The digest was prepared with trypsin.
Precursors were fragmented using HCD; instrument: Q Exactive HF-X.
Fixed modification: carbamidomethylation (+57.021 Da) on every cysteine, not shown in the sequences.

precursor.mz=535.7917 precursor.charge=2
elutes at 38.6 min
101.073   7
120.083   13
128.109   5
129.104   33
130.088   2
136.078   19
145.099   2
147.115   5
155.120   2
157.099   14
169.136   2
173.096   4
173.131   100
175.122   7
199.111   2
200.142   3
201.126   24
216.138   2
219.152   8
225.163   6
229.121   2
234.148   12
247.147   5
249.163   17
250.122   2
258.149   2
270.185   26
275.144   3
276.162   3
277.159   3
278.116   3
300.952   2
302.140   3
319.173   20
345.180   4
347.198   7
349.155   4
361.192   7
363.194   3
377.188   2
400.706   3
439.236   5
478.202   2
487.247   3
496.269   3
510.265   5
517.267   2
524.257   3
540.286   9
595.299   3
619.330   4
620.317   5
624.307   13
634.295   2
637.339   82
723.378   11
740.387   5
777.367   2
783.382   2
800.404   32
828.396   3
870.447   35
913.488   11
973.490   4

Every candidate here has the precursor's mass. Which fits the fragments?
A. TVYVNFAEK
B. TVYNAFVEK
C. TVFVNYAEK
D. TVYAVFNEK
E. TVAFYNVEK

TVFVNYAEK, labeled C.

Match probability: 90%
Ions assigned: Imm-F = 120.08, y1-18 = 129.10, y1-17 = 130.09, Imm-Y = 136.08, y1 = 147.12, a2 = 173.13, b2 = 201.13, y2-18 = 258.15, y2 = 276.16, y3 = 347.20, internal NYA = 349.16, internal FVN = 361.19, internal VNY = 377.19, internal NYAE = 478.20, y4 = 510.27, internal FVNY = 524.26, y5 = 624.31, y6 = 723.38, y7 = 870.45